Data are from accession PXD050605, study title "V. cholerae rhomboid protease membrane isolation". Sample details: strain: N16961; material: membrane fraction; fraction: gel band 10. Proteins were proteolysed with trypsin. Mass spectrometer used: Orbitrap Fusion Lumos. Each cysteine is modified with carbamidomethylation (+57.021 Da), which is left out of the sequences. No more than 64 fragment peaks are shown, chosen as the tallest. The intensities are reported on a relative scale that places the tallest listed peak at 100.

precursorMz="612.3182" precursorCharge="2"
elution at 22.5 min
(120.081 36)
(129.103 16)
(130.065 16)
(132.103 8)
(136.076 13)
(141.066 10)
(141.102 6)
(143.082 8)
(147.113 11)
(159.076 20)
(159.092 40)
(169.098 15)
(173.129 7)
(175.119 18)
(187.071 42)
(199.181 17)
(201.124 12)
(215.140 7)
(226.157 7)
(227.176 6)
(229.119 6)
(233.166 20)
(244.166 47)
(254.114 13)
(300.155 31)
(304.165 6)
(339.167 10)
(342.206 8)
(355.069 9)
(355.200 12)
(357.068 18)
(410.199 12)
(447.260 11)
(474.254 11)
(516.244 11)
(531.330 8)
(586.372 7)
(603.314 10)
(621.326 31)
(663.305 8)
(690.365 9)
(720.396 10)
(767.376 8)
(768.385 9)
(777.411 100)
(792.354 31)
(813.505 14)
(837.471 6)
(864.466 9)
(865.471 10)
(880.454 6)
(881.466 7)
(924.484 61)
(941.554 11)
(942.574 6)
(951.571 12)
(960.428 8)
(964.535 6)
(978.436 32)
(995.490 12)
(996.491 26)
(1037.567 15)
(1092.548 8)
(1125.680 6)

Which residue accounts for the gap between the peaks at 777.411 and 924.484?
The spacing of 147.073 matches phenylalanine (F), whose residue mass is 147.068.

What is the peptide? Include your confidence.
GELFGVFTEPK
Est. probability: 99%

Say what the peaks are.
y1 +K 147.113, y2 +P 244.166, y4 +TE 474.254, y5 +F 621.326, y6 +V 720.396, y7 +G 777.411, y8 +F 924.484, y9 +L 1037.567, b2 +GE 187.071, b3 +L 300.155, b6 +FGV 603.314, y1-H2O 129.103, y2-H2O 226.157, y3-H2O 355.200, a2 159.076, internal FGV 304.165, F immonium 120.081

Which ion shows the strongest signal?
m/z 777.411 corresponds to y7, i.e. the last 7 residues (GVFTEPK), charge 1+.

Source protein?
Type II secretion system protein C (epsC, P45777), residues 82 to 92.

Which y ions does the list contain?
y1, y2, y4, y5, y6, y7, y8 and y9.

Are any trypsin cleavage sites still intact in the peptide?
None present.